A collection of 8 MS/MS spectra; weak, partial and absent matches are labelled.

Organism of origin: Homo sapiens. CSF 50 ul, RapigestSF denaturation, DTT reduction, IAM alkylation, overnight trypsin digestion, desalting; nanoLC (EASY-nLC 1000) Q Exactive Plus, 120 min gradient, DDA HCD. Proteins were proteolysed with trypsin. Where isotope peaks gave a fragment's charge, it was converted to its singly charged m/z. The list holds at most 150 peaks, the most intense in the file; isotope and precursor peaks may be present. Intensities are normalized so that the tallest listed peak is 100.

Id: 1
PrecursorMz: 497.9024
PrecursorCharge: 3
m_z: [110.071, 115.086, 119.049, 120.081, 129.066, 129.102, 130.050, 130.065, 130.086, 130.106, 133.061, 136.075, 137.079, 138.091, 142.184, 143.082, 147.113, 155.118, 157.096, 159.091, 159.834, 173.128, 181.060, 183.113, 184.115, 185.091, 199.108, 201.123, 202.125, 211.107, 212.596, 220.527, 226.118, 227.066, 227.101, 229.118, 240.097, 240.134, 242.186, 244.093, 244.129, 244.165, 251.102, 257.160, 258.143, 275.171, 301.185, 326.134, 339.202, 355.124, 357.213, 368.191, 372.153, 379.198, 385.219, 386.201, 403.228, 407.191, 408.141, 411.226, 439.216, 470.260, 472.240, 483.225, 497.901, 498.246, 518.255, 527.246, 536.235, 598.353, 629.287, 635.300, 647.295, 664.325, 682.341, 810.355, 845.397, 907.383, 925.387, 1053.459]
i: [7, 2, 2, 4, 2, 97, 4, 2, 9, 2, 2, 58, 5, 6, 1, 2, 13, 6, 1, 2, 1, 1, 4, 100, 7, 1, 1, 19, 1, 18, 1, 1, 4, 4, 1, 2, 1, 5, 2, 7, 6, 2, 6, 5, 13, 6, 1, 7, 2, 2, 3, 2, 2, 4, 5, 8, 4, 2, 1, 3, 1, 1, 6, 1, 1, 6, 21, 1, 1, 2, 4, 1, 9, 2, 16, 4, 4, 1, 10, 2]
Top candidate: EVD[Dehydrated]LKDYEDQQK (85%)
Modifications: dehydration on D3
Calculated mass: 1490.6889 Da
Taxon: Homo sapiens
Assignments: 129.102: y1-H2O | 130.086: y1-NH3 | 136.075: imm. Y | 137.079: imm. Y+i | 138.091: y2^2 | 147.113: y1 | 201.123: a2 | 202.125: a2+i | 211.107: b2-H2O | 229.118: b2 | 242.186: internal LK | 244.093: internal DQ | 244.129: internal KD | 257.160: y2-H2O | 258.143: y2-NH3 | 275.171: y2 | 326.134: b3 | 339.202: internal D[Dehydrated]LK | 357.213: internal LKD | 385.219: y3-H2O | 386.201: y3-NH3 | 403.228: y3 | 407.191: internal KDY | 408.141: internal DYE | 411.226: a4 | 439.216: b4 | 497.901: parent^3 | 518.255: y4 | 527.246: y8^2 | 536.235: b9-H2O^2 | 629.287: y5-H2O | 647.295: y5 | 664.325: b6-H2O | 682.341: b6 | 810.355: y6 | 845.397: b7 | 907.383: y7-H2O | 925.387: y7

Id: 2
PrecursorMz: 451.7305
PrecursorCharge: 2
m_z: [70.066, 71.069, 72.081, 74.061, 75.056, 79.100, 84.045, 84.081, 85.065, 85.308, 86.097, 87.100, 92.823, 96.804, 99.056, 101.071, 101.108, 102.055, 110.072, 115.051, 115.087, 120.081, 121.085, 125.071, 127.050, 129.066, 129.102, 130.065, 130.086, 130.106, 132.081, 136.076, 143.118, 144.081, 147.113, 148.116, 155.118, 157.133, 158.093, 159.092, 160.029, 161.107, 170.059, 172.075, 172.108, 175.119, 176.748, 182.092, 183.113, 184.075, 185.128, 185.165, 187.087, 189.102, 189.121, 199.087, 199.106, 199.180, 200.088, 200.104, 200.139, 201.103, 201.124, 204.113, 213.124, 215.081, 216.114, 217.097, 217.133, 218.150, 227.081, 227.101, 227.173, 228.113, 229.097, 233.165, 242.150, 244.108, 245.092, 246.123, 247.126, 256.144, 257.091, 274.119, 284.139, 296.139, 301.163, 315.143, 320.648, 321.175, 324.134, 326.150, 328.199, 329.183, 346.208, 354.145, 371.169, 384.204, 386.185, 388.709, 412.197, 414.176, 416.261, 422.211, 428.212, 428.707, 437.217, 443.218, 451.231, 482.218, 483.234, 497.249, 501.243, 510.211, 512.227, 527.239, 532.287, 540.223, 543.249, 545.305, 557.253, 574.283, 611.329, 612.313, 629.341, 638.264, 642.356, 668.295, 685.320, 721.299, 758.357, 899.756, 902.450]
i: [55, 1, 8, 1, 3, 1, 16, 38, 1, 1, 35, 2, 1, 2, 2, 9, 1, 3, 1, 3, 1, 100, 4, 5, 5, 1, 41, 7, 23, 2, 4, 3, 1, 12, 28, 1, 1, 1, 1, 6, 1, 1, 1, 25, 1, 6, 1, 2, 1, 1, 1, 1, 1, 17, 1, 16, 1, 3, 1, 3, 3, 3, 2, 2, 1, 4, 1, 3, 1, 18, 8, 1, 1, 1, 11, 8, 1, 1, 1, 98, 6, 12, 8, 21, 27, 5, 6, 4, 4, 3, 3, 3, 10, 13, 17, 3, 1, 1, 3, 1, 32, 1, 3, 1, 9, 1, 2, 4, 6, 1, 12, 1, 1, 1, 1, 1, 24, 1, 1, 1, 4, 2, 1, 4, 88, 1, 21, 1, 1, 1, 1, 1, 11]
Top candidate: GS[Dehydrated]FPWQAK (90%)
Modifications: dehydration on S2
Calculated mass: 901.4446 Da
Assignments: 70.066: imm. P | 71.069: imm. P+i | 84.045: imm. Q-NH3 | 84.081: imm. K-NH3 | 99.056: a2 | 101.071: imm. Q | 101.108: imm. K | 120.081: imm. F | 121.085: imm. F+i | 127.050: b2 | 129.102: y1-H2O | 130.086: y1-NH3 | 130.106: y1-H2O+i | 147.113: y1 | 148.116: y1+i | 159.092: imm. W | 172.108: internal QA-CO | 189.102: internal S[Dehydrated]F-CO | 199.087: internal S[Dehydrated]F-H2O | 200.088: internal S[Dehydrated]F-H2O+i | 200.104: internal QA | 200.139: y2-H2O | 201.124: y2-NH3 | 217.097: internal S[Dehydrated]F | 218.150: y2 | 246.123: a3 | 247.126: a3+i | 256.144: internal PW-CO | 274.119: b3 | 284.139: internal PW | 315.143: internal WQ | 328.199: y3-H2O | 329.183: y3-NH3 | 346.208: y3 | 371.169: b4 | 386.185: internal WQA | 388.709: y6^2 | 412.197: internal PWQ | 443.218: parent-NH3^2 | 483.234: internal PWQA | 532.287: y4 | 557.253: b5 | 612.313: y5-NH3 | 629.341: y5 | 902.450: parent

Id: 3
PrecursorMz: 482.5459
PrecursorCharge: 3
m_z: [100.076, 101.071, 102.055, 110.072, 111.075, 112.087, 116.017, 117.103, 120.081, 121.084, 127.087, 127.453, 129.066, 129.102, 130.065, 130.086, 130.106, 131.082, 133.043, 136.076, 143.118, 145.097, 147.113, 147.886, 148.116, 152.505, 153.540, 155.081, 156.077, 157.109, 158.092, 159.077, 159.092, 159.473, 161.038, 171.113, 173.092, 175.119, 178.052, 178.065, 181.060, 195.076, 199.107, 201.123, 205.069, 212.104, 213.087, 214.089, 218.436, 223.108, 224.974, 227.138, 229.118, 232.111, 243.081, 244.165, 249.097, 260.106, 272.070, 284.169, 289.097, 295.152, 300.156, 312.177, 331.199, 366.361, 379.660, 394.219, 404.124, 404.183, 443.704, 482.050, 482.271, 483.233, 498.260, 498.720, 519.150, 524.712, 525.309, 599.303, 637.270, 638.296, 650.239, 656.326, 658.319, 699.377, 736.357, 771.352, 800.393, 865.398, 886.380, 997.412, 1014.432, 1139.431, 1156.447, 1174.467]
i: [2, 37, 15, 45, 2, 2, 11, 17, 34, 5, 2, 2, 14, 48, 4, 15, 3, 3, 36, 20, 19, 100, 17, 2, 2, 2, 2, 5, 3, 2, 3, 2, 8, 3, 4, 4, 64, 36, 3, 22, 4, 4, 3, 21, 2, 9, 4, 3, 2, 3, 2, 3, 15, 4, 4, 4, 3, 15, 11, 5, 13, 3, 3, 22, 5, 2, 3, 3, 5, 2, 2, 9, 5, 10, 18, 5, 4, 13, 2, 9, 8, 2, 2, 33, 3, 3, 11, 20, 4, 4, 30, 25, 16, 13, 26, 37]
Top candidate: TAVC[Carbamidomethyl]QDDGTWHR (99%)
Modifications: carbamidomethylation on C4
Calculated mass: 1444.6154 Da
Taxon: Homo sapiens
Assignments: 101.071: imm. Q | 110.072: imm. H | 111.075: imm. H+i | 112.087: imm. R-NH3 | 131.082: internal GT-CO | 133.043: imm. C(cam) | 143.118: internal AV-CO | 145.097: a2 | 155.081: b2-H2O | 157.109: y1-H2O | 158.092: y1-NH3 | 159.077: internal GT | 159.092: imm. W | 171.113: internal AV | 173.092: b2 | 175.119: y1 | 232.111: internal VC[Carbamidomethyl]-CO | 244.165: a3 | 260.106: internal VC[Carbamidomethyl] | 289.097: internal C[Carbamidomethyl]Q | 295.152: y2-NH3 | 300.156: y4^2 | 312.177: y2 | 404.124: internal C[Carbamidomethyl]QD | 498.260: y3 | 498.720: y8-H2O^2 | 519.150: internal C[Carbamidomethyl]QDD | 599.303: y4 | 637.270: y10^2 | 656.326: y5 | 771.352: y6 | 886.380: y7 | 997.412: y8-NH3 | 1014.432: y8 | 1174.467: y9

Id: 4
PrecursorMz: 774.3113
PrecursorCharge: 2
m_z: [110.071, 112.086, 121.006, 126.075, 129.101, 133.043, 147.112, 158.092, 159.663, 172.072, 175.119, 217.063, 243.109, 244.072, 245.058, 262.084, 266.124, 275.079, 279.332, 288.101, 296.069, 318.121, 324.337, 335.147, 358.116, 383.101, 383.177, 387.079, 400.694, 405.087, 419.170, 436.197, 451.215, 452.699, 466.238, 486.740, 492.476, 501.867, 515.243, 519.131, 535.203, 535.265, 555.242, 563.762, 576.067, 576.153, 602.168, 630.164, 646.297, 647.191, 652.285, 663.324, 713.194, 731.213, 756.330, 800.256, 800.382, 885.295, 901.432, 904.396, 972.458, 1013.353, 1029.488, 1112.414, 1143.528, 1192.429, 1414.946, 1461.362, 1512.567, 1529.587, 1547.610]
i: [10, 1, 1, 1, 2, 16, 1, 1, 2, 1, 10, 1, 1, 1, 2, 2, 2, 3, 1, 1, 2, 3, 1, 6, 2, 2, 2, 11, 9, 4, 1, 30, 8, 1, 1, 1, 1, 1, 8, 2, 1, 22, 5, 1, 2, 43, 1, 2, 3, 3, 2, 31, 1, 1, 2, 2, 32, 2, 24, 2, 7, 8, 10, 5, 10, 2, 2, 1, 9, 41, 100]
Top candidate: C[Pyro-carbamidomethyl]TC[Carbamidomethyl]NGATHQVTC[Carbamidomethyl]R (75%)
Assignments: 110.071: imm. H | 112.086: imm. R-NH3 | 133.043: imm. C(cam) | 158.092: y1-NH3 | 172.072: internal NG | 175.119: y1 | 217.063: a2 | 243.109: internal NGA | 245.058: b2 | 262.084: internal TC[Carbamidomethyl] | 266.124: internal HQ | 275.079: internal C[Carbamidomethyl]N | 318.121: y2-NH3 | 335.147: y2 | 387.079: b3-H2O | 400.694: y6^2 | 405.087: b3 | 419.170: y3-NH3 | 436.197: y3 | 451.215: y7^2 | 466.238: internal THQV | 486.740: y8^2 | 515.243: y9^2 | 519.131: b4 | 535.265: y4 | 563.762: y10-NH3^2 | 576.153: b5 | 630.164: b6-NH3 | 646.297: y5-NH3 | 647.191: b6 | 652.285: y11^2 | 663.324: y5 | 731.213: b7-NH3 | 800.382: y6 | 885.295: b8 | 901.432: y7 | 972.458: y8 | 1013.353: b9 | 1029.488: y9 | 1112.414: b10 | 1143.528: y10 | 1547.610: parent

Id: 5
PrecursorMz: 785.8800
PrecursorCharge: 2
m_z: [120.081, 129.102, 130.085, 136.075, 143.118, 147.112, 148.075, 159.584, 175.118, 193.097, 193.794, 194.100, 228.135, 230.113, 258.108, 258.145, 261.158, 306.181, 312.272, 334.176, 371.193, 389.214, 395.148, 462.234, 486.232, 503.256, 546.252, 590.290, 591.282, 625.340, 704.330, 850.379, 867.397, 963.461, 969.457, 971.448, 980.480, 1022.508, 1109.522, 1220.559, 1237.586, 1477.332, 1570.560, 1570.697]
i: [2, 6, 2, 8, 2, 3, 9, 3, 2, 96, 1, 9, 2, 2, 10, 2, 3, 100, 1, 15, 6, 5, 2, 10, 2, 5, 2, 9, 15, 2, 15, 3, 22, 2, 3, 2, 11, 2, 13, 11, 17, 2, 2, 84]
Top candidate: [Carbamidomethyl]-YLQEIYNSNNQK (70%)
Assignments: 129.102: y1-H2O | 130.085: y1-NH3 | 136.075: imm. Y | 147.112: y1 | 193.097: a1 | 194.100: a1+i | 230.113: internal QE-CO | 258.108: internal QE | 258.145: y2-NH3 | 306.181: a2 | 334.176: b2 | 371.193: internal LQE | 389.214: y3 | 462.234: b3 | 486.232: y4-NH3 | 503.256: y4 | 546.252: y9-H2O^2 | 590.290: y5 | 591.282: b4 | 704.330: y6 | 850.379: y7-NH3 | 867.397: y7 | 963.461: b7-H2O | 980.480: y8 | 1109.522: y9 | 1220.559: y10-NH3 | 1237.586: y10

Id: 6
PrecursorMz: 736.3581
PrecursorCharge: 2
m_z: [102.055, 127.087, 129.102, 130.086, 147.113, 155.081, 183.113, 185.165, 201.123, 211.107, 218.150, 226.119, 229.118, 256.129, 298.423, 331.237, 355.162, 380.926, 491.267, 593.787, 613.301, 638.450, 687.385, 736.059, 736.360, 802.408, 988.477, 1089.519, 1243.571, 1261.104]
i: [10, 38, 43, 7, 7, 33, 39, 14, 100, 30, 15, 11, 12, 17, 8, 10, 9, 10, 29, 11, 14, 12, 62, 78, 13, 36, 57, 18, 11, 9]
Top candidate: EVGPTN[Deamidated]ADPVC[Carbamidomethyl]LAK (95%)
Modifications: deamidation on N6 and carbamidomethylation on C11
Calculated mass: 1470.7024 Da
Taxon: Homo sapiens
Assignments: 102.055: a1 | 127.087: internal GP-CO | 129.102: y1-H2O | 130.086: y1-NH3 | 147.113: y1 | 155.081: internal GP | 201.123: a2 | 211.107: b2-H2O | 218.150: y2 | 229.118: b2 | 256.129: internal GPT | 331.237: y3 | 491.267: y4 | 593.787: y11^2 | 613.301: y12-H2O^2 | 687.385: y6 | 736.360: parent^2 | 802.408: y7 | 988.477: y9 | 1089.519: y10

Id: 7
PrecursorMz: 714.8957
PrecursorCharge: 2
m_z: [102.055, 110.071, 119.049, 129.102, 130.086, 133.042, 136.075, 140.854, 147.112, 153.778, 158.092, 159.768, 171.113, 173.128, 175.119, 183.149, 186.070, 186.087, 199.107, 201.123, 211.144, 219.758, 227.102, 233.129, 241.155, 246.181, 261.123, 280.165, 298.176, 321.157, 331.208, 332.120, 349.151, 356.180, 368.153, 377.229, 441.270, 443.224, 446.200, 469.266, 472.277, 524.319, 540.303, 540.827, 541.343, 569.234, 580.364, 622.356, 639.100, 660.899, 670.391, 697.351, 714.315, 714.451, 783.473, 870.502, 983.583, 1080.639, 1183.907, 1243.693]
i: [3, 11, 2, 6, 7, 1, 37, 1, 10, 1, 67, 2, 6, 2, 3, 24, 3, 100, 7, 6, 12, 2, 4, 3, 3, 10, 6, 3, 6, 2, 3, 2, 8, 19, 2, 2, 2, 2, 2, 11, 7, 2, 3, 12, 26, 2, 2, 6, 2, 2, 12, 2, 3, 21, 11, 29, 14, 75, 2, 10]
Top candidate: [Carbamidomethyl]-GAYPLSIEPIGVR (65%)
Assignments: 102.055: imm. E | 136.075: imm. Y | 158.092: a2 | 171.113: internal IG | 173.128: internal LS-CO | 175.119: y1 | 183.149: internal PL-CO | 186.087: b2 | 199.107: internal EP-CO | 201.123: internal LS | 211.144: internal PL | 227.102: internal EP | 233.129: internal YP-CO | 261.123: internal YP | 280.165: internal PLS-H2O | 298.176: internal PLS | 321.157: a3 | 331.208: y3 | 349.151: b3 | 446.200: b4 | 524.319: y5-NH3 | 540.303: internal PLSIE | 540.827: y10^2 | 541.343: y5 | 622.356: y11^2 | 670.391: y6 | 783.473: y7 | 870.502: y8 | 983.583: y9 | 1080.639: y10 | 1243.693: y11

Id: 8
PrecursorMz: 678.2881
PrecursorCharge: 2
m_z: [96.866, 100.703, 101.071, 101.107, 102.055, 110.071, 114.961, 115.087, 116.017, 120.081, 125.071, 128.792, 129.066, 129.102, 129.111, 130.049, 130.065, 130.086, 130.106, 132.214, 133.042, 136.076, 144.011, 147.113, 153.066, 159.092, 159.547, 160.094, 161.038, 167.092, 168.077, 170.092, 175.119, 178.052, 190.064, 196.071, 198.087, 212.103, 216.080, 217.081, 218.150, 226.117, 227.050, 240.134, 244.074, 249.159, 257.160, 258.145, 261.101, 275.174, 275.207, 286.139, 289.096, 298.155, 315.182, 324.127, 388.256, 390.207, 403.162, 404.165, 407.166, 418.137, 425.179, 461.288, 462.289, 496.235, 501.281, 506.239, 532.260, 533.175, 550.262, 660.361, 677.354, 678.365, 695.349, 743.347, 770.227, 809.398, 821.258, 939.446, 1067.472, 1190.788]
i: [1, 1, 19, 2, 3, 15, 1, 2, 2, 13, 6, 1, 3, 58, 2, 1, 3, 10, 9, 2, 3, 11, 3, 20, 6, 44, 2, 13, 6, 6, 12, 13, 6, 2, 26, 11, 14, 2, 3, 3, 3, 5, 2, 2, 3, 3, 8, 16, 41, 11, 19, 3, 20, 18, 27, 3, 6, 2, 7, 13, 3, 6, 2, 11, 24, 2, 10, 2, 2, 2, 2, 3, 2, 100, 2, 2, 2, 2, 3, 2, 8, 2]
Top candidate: [Carbamidomethyl]-C[Carbamidomethyl]AEENC[Carbamidomethyl]FIQK (60%)
Assignments: 101.071: imm. Q | 101.107: imm. K | 102.055: imm. E | 120.081: imm. F | 129.102: y1-H2O | 130.086: y1-NH3 | 133.042: imm. C(cam) | 147.113: y1 | 190.064: a1 | 257.160: y2-H2O | 258.145: y2-NH3 | 261.101: a2 | 275.174: y2 | 289.096: b2 | 388.256: y3 | 418.137: b3 | 695.349: y5 | 809.398: y6 | 821.258: b6 | 1067.472: y8